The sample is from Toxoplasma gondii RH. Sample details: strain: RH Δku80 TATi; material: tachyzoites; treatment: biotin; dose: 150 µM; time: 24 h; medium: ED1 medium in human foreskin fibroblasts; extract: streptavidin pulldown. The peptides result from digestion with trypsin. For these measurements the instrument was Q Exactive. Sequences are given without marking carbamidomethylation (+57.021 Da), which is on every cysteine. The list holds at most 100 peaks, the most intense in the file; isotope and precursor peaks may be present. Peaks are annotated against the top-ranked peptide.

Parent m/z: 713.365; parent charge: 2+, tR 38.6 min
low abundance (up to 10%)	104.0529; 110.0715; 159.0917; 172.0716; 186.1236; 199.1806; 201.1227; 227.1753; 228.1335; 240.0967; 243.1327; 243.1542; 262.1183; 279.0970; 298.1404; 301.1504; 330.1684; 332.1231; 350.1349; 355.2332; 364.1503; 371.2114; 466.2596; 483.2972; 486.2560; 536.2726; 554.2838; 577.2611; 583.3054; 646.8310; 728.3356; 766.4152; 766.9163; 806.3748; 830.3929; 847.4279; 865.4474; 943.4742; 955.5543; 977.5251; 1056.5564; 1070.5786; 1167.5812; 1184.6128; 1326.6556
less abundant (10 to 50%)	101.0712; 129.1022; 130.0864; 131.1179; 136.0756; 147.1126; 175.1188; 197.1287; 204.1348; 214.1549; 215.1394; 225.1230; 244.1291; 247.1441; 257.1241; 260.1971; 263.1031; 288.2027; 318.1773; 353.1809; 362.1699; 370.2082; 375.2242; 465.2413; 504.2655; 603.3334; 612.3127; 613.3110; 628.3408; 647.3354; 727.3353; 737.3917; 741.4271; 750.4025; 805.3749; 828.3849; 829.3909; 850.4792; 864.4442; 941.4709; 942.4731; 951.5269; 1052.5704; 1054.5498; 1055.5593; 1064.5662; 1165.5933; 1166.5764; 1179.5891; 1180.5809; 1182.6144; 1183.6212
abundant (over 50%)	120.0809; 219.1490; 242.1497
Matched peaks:
147.1126  y(1)
260.1971  y(2)
375.2242  y(3)
504.2655  y(4)
603.3334  y(5)
750.4025  y(6)
864.4442  y(7)
977.5251  y(8)
1064.5662  y(9)
1179.5891  y(10)
1326.6556  y(11)
247.1441  b(2)
362.1699  b(3)
129.1022  y(1)-18
130.0864  y(1)-17
486.2560  y(4)-18
219.1490  a(2)
332.1231  FDS-18 internal
350.1349  FDS internal
120.0809  immonium F
865.4474  y(7)+i
Plausible peptides:
  VFDSLNFVEN[Deamidated]LK (almost certain)
PTMs: deamidation on N10; Elemental formula: C66H100N14O21; Calculated mass: 1424.7187 Da; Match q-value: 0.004; Source protein: pyruvate carboxylase (BN1205_032410, V4YQK1); Residues: 890-901; Organism: Toxoplasma gondii; Observed mass: 1424.715 Da; Residues the ladder does not order: none